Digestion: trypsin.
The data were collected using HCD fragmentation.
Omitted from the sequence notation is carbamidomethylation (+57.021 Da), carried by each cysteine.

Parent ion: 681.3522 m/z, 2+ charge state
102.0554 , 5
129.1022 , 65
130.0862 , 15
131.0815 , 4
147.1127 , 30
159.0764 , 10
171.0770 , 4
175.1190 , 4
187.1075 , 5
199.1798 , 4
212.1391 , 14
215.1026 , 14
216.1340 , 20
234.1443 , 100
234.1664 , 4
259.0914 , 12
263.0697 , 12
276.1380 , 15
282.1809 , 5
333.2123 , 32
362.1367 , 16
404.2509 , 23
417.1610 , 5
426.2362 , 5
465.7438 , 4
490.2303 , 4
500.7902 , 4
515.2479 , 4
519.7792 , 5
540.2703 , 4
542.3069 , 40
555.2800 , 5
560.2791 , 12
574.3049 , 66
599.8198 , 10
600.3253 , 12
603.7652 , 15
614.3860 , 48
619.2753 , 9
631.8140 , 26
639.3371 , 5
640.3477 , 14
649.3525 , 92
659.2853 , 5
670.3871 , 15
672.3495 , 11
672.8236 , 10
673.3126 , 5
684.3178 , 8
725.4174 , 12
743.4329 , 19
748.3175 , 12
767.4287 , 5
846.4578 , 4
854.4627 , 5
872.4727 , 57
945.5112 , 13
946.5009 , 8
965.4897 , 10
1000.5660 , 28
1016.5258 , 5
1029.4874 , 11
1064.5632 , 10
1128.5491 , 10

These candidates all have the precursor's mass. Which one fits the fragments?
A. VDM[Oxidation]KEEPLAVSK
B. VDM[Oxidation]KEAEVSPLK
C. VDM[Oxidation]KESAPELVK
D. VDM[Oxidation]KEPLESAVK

(A)

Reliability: 99%
Fragment ions: 147.1127 y(1) +K; 234.1443 y(2) +S; 333.2123 y(3) +V; 404.2509 y(4) +A; 614.3860 y(6) +PL; 743.4329 y(7) +E; 872.4727 y(8) +E; 1000.5660 y(9) +K; 500.7902 y(9)(2+); 574.3049 y(10)(2+) +M[Oxidation]; 631.8140 y(11)(2+) +D; 215.1026 b(2) +VD; 362.1367 b(3) +M[Oxidation]; 490.2303 b(4) +K; 619.2753 b(5) +E; 748.3175 b(6) +E; 1029.4874 b(9) +PLA; 515.2479 b(9)(2+); 1128.5491 b(10) +V; 129.1022 y(1)-H2O; 130.0862 y(1)-NH3; 216.1340 y(2)-H2O; 725.4174 y(7)-H2O; 854.4627 y(8)-H2O; 542.3069 y(10)-CH4SO(2+); 599.8198 y(11)-CH4SO(2+); 426.2362 b(4)-CH4SO; 555.2800 b(5)-CH4SO; 684.3178 b(6)-CH4SO; 965.4897 b(9)-CH4SO; 1064.5632 b(10)-CH4SO; 187.1075 a(2); 649.3525 prec-CH4SO(2+); 672.3495 prec-H2O(2+); 259.0914 internal-EE; 263.0697 internal-DM[Oxidation]; 276.1380 internal-M[Oxidation]K; 282.1809 internal-PLA; 102.0554 imm(E); 600.3253 y(11)-CH4SO(2+) iso1